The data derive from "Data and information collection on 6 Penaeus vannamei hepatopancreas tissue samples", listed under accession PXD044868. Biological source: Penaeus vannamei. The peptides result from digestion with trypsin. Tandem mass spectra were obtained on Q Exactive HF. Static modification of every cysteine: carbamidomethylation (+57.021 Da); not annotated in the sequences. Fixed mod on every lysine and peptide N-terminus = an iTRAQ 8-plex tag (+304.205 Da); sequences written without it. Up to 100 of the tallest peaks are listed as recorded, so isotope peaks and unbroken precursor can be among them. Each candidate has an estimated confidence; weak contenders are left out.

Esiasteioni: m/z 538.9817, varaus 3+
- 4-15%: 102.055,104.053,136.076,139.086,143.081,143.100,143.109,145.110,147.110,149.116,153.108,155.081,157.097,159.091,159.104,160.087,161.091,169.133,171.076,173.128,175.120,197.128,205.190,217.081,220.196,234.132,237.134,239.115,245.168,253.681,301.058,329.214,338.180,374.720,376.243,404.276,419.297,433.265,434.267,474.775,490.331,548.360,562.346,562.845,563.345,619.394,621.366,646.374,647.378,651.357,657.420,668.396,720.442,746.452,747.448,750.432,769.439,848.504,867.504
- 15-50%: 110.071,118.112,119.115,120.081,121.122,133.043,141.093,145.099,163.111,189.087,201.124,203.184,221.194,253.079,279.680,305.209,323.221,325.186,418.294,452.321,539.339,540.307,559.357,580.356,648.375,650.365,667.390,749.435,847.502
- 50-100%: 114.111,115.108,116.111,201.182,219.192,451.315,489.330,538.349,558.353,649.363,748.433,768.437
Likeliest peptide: LACVVTSEK
Reliability: secure
PTMs: only the fixed ones | Formula: C56[13C]14H123N17[15N]2O21S | Intensity explained: 51% | Cleavages seen: 8 of 8 | From protein: Acylamino-acid-releasing enzyme (C7M84_013419, A0A423SW39) | Position in protein: 110-118 | Taxon: Penaeus vannamei
Ion assignments:
y1 451.315
y2 580.356
y3 667.390
y4 768.437
y5 867.504
b1 418.294
b2 489.330
b3 649.363
b4 748.433
b5 847.502
y2-H2O 562.346
a3 621.366
immonium E 102.055
immonium C(cam) 133.043
cleaved tag 305.209
reporter 114.111
reporter 115.108
reporter 116.111
reporter 118.112
reporter 119.115
reporter 121.122
b1 13C 419.297
y1 13C 452.321
b2 13C 490.331
y2-H2O 13C 563.345
b3 13C 650.365
y3 13C 668.396
b4 13C 749.435
b4 13C2 750.432
y4 13C 769.439
b5 13C 848.504